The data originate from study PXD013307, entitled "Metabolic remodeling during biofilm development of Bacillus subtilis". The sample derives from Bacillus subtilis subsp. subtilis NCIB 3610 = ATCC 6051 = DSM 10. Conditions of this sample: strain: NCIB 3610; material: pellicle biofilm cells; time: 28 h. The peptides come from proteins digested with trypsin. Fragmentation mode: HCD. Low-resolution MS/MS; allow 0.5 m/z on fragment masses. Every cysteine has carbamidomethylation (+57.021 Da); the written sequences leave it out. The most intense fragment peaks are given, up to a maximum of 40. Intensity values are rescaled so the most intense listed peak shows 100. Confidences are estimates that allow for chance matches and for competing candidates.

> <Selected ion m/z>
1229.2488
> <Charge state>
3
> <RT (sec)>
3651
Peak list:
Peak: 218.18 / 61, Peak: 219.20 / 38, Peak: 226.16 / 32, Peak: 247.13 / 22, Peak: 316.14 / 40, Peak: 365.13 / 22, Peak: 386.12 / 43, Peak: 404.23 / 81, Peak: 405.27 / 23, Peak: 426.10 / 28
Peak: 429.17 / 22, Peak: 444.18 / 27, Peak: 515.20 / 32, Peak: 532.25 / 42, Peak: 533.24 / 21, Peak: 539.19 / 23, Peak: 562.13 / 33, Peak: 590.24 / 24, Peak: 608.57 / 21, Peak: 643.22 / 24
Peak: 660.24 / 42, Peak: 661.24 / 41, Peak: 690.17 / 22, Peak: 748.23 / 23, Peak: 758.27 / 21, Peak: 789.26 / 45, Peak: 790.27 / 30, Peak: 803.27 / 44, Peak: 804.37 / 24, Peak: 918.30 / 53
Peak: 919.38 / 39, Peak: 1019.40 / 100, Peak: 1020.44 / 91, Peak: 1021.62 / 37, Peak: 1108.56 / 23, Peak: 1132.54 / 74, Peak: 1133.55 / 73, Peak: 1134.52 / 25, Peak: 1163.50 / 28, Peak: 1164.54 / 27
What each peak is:
y8 1019.40
y3 404.23
y9 1132.54
y2 218.18
y7 918.30
y6 789.26
b7 803.27
y3-H2O 386.12
y4 532.25
y5 660.24
b3-H2O 316.14
y7 isotope 919.38
b5 562.13
b10 1163.50
b7 isotope 804.37
y5-NH3 643.22
y3 isotope 405.27
b6 690.17
b4-H2O 429.17
b2 247.13
Putative peptide: FVSLDQLCLSPQCGFASTEEGNLLTEEQQWAK
Probability correct: 90%
Formula: C160H245N41O55S2; Error: +4.6 ppm; Matched intensity: 57%; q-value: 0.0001; Taxon: Bacillus subtilis; Order not fixed by the main ion series: F1-V2, S3-D5, C8-S10, P11-L23, A31-K32